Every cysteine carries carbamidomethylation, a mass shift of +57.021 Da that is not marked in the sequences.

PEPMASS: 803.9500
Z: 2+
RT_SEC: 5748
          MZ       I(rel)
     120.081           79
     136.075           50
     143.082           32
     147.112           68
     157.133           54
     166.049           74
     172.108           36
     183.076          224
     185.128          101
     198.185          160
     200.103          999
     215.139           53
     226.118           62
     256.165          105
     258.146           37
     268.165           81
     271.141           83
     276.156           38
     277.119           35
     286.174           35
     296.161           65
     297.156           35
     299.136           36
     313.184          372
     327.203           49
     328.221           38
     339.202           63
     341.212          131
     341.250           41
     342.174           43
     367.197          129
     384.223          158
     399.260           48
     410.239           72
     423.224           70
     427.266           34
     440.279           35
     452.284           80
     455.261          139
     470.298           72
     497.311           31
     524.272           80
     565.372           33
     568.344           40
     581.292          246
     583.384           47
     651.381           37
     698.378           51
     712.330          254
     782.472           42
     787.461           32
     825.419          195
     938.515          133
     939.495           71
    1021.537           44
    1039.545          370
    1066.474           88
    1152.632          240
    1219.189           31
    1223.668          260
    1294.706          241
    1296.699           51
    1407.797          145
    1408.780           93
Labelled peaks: 200.103 is b_2, 313.184 is b_3, 1039.545 is y_9, 1223.668 is y_11, 712.330 is y_6, 581.292 is y_5, 1294.706 is y_12, 1152.632 is y_10, 183.076 is b_2-NH3, 825.419 is y_7, 384.223 is b_4, 1407.797 is y_13, 455.261 is b_5, 367.197 is b_4-NH3, 256.165 is int. LAA, 185.128 is int. LA, 268.165 is int. AIT-H2O, 524.272 is y_4, 120.081 is imm(F), 423.224 is y_3, 147.112 is y_1, 296.161 is b_3-NH3, 157.133 is int. LA-CO, 215.139 is int. IT, 399.260 is int. AITL, 1021.537 is y_9-H2O, 782.472 is b_8, 568.344 is b_6, 276.156 is y_2, 328.221 is int. ITL, 258.146 is y_2-H2O, 651.381 is b_7-H2O, 172.108 is a_2, 286.174 is int. AIT, 277.119 is int. FE, 427.266 is a_5, 143.082 is int. AA
Plausible peptides: {"AQLAAITLIMGTFEK": "99%"}
Modifications: none
Matched intensity: 75%
Backbone bonds with an ion: 12 of 14
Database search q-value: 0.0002

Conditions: Digestion was done with trypsin. Acquired on Q Exactive HF-X with HCD.